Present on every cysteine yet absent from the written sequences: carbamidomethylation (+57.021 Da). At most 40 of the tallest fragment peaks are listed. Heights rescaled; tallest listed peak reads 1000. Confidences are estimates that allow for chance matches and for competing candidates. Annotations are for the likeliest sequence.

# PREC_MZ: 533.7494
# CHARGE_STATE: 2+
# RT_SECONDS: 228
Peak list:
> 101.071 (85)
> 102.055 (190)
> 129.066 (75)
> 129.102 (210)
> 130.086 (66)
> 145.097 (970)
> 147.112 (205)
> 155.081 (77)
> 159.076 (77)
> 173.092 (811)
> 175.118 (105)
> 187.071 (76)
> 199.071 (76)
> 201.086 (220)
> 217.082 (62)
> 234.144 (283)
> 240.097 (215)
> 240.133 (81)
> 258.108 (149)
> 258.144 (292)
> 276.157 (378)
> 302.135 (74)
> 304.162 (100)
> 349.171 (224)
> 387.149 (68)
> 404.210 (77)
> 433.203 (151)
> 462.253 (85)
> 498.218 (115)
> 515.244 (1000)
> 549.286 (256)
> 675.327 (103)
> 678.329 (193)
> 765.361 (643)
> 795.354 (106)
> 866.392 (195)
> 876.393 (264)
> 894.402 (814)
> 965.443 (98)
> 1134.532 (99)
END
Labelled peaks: y1+ = 147.112, y2+ = 234.144, y3+ = 349.171, y4+ = 462.253, y5+ = 549.286, y6+ = 678.329, y7+ = 765.361, y8+ = 894.402, y9+ = 965.443, b2+ = 173.092, b3+ = 302.135, y1-H2O+ = 129.102, y1-NH3+ = 130.086, y8-H2O+ = 876.393, b2-H2O+ = 155.081, a2+ = 145.097, internal ES-H2O = 199.071, internal AE = 201.086, internal ES = 217.082, imm. E = 102.055
Candidate peptides:
  TAESESLDSK	99%
Formula: C42H71N11O21; Theoretical neutral mass: 1065.4826 Da; Intensity explained: 62%; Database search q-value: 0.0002; Precursor neutral mass: 1065.484 Da

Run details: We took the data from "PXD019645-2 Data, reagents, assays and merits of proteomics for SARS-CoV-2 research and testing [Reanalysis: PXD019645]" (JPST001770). Proteolysis: trypsin. These spectra were measured on Orbitrap Fusion Lumos.